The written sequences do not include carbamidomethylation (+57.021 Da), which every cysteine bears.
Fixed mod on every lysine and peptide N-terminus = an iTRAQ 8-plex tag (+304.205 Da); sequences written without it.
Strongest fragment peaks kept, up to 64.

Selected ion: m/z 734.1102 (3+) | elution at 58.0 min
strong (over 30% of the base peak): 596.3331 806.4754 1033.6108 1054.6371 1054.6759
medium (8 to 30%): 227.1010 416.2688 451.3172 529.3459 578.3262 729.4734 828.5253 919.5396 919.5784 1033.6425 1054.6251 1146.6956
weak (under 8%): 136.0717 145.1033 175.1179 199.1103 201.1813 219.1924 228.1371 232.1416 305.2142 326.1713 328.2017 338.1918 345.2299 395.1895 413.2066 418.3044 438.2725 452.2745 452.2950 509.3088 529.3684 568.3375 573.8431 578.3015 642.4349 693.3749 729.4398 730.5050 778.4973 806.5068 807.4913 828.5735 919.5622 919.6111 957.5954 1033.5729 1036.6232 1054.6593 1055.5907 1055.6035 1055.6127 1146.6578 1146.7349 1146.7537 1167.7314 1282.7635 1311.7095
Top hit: FGSPLLNLPEVSIIAIGR
Reliability: 0.99
Mods: only the fixed ones
Mass error: +7.0 ppm
Bonds covered: 17 of 17
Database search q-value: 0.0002
Order not fixed by the main ion series: none
Interpreted peaks:
175.1179,y1
232.1416,y2
345.2299,y3
416.2688,y4
529.3459,y5
642.4349,y6
729.4734,y7
828.5253,y8
957.5954,y9
1054.6251,y10
1167.7314,y11
452.2745,b1
509.3088,b2
596.3331,b3
693.3749,b4
806.4754,b5
919.5622,b6
1033.6108,b7
1146.6956,b8
328.2017,y3-NH3
1036.6232,y10-H2O
578.3262,b3-H2O
568.3375,a3
228.1371,int(LN)
326.1713,int(PEV)
413.2066,int(PEVS)
438.2725,int(PLLN)
305.2142,intact tag

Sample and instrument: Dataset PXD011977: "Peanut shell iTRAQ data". Material from Arachis hypogaea was analysed. Sample conditions: run type: fraction series; material: shell; extract: high-pH reversed-phase peptide fraction; itraq channels: mixed treatment conditions. Proteins were proteolysed with trypsin. Spectrometer: TripleTOF 5600.